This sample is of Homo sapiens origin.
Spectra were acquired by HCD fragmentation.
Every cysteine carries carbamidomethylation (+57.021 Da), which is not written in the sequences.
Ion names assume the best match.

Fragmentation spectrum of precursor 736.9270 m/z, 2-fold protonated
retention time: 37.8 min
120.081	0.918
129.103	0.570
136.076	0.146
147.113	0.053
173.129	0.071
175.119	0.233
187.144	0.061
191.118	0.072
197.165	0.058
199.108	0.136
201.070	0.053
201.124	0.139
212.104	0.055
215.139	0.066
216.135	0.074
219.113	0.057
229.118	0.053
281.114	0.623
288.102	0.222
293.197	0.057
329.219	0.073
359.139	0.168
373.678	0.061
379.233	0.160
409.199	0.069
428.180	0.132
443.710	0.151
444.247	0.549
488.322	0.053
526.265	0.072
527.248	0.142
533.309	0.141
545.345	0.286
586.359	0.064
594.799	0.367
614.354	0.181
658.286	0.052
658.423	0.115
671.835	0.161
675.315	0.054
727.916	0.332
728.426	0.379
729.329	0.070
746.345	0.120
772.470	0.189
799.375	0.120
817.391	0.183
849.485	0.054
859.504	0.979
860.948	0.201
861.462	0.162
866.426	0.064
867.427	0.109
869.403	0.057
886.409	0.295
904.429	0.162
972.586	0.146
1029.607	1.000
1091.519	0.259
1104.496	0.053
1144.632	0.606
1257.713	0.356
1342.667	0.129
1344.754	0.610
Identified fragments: 1029.61 -> y10; 859.50 -> y8; 1344.75 -> y13; 1144.63 -> y11; 444.25 -> b4; 1257.71 -> y12; 727.92 -> prec-H2O++; 545.35 -> y5; 175.12 -> y1; 772.47 -> y7; 614.35 -> b6; 972.59 -> y9; 201.12 -> int(SL); 199.11 -> b2-NH3; 658.42 -> y6; 216.14 -> b2; 329.22 -> b3; 173.13 -> int(SL-CO); 586.36 -> a6; 229.12 -> int(LD); 488.32 -> y4
Top candidate: KSLDGISNIGSIIR - 99%
Modified residues: none | Calculated monoisotopic mass: 1471.8358 Da | Precursor error: +2.4 ppm | Share of listed intensity explained: 47% | Protein: Phospholipid scramblase 4 (PLSCR4, Q9NRQ2) | Residues: 264-277 | Measured neutral mass: 1471.839 Da | Order not fixed by the main ion series: S11-I13